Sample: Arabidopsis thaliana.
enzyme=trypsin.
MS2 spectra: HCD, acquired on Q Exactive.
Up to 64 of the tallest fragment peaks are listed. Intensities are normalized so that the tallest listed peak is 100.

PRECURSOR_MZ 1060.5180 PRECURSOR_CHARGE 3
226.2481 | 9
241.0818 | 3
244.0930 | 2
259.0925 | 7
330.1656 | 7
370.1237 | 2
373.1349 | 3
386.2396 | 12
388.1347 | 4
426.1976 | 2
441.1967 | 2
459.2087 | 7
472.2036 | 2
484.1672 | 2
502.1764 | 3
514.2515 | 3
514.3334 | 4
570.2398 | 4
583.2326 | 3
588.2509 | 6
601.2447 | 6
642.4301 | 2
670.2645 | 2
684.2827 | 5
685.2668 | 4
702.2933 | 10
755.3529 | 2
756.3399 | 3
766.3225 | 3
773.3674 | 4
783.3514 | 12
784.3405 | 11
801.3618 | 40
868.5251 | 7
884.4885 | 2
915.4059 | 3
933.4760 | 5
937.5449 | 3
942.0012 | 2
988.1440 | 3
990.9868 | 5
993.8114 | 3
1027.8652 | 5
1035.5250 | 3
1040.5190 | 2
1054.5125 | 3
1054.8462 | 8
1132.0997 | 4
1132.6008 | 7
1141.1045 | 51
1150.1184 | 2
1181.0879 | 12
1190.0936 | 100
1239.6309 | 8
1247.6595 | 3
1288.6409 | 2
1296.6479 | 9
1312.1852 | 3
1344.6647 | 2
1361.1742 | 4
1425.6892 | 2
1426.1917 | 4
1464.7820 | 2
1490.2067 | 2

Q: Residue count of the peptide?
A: The peptide has 30 residues.

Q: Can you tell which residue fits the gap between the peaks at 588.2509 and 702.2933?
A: Measured gap 114.0424 versus residue mass 114.0429: a match to asparagine (N).

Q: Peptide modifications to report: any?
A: Yes, it has phosphorylation on S22.

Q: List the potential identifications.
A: SIEEENVPTTVDSGAADTTVKS[Phospho]PEKKPAAK - 0.98

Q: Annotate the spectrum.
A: EE-H2O internal = 241.0818, EN internal = 244.0930, EE internal = 259.0925, b3 = 330.1656, EEE-H2O internal = 370.1237, EEN internal = 373.1349, y4 = 386.2396, EEE internal = 388.1347, b4-H2O = 441.1967, b4 = 459.2087, EENV internal = 472.2036, EEEN internal = 502.1764, PTTVD internal = 514.2515, y5 = 514.3334, b5-H2O = 570.2398, b5 = 588.2509, y6 = 642.4301, b6-H2O = 684.2827, b6-NH3 = 685.2668, b6 = 702.2933, a7 = 773.3674, b7-H2O = 783.3514, b7-NH3 = 784.3405, b7 = 801.3618, y8 = 868.5251, y18-H3PO4++ = 884.4885, y18++ = 933.4760, y9-H3PO4 = 937.5449, y19-H3PO4++ = 942.0012, y19++ = 990.9868, y28+++ = 993.8114, precursor-H3PO4+++ = 1027.8652, y9 = 1035.5250, y20++ = 1040.5190, precursor-H2O+++ = 1054.5125, precursor-NH3+++ = 1054.8462, y23-H3PO4++ = 1141.1045, y23-H2O++ = 1181.0879, y23++ = 1190.0936, y24++ = 1239.6309, y25-H3PO4++ = 1247.6595, y25++ = 1296.6479, y26-H3PO4++ = 1312.1852, y26++ = 1361.1742, y27++ = 1425.6892, y27++ isotope = 1426.1917, y13 = 1464.7820, y28++ = 1490.2067